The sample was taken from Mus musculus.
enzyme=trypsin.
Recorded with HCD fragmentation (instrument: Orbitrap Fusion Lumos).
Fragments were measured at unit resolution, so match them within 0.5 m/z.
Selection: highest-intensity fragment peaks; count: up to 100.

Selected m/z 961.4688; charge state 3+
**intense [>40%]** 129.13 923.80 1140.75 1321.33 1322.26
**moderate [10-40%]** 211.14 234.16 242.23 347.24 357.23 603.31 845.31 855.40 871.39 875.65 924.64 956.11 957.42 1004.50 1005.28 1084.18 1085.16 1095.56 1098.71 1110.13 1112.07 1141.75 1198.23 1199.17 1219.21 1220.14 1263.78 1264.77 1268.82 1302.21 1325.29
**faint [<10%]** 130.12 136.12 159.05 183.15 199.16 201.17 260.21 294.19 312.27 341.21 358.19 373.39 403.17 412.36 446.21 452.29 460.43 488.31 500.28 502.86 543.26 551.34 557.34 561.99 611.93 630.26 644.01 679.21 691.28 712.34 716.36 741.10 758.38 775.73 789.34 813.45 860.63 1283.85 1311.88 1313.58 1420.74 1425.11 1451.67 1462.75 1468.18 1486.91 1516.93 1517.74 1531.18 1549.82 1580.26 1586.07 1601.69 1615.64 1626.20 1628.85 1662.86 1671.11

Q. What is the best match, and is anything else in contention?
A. LKDMDLSQYVIRGDDEEWNEVLSK
Chance of being right: 0.99

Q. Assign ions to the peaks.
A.
129.13  y_1-H2O
136.12  Y immonium
159.05  W immonium
234.16  y_2
242.23  b_2
347.24  y_3
357.23  b_3
446.21  y_4
488.31  b_4
502.86  y_8++
557.34  y_5-H2O
603.31  b_5
716.36  b_6
789.34  y_13++
813.45  b_20+++
845.31  y_14++
923.80  y_23+++
1004.50  y_8
1084.18  y_18++
1140.75  y_19++
1198.23  y_20++
1219.21  b_20++
1263.78  y_21++
1268.82  b_21++
1321.33  y_22++
1325.29  b_22++
1420.74  y_12
1462.75  b_12

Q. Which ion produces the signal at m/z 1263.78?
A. m/z 1263.78 is due to y_21++, that is, the last 21 residues (MDLSQYVIRGDDEEWNEVLSK), charge 2+.

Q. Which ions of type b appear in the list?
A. b2, b3, b4, b5, b6, b12, b20, b21 and b22.

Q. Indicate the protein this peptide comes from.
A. RNA cytidine acetyltransferase (Nat10, Q8K224), residues 955 to 978.